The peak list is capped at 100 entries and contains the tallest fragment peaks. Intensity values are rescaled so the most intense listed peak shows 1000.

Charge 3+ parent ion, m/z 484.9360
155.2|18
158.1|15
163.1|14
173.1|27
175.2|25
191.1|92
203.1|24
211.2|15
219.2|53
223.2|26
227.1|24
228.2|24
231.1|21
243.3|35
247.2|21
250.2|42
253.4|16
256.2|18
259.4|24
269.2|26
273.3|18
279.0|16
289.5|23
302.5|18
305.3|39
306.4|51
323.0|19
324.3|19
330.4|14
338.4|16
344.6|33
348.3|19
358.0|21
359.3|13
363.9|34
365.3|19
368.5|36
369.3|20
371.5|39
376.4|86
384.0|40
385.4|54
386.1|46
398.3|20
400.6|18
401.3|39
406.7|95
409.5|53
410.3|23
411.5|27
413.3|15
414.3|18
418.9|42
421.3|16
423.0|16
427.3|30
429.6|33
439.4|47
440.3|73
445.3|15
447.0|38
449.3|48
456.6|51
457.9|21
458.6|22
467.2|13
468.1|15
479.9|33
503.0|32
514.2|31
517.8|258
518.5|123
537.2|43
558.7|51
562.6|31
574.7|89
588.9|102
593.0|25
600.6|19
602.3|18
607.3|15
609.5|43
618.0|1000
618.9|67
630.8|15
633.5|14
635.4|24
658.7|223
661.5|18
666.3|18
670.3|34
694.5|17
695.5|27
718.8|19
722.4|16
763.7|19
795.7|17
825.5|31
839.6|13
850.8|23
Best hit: AFSIAQEALHIPR
Reliability: 80%
Not ruled out: something else - 20%
Precursor neutral mass: 1451.786 Da
Fragment annotation: 175.2 [y1], 385.4 [y3], 635.4 [y5], 517.8 [y9 2+], 574.7 [y10 2+], 618.0 [y11 2+], 219.2 [b2], 306.4 [b3], 191.1 [a2]

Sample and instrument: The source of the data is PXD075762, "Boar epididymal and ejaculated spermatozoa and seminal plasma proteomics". The origin of the sample is Sus scrofa domesticus. Conditions of this sample: strain: Pietrain; material: epididymal spermatozoa; health: mature fertile; fraction: gel band 17; extract: SDS extraction, SDS-PAGE in-gel tryptic digest. Protease for the digest: trypsin. The mass spectrometer used was LTQ Orbitrap Velos, with CID as the fragmentation method. Fragments were measured at unit resolution, so match them within 0.5 m/z.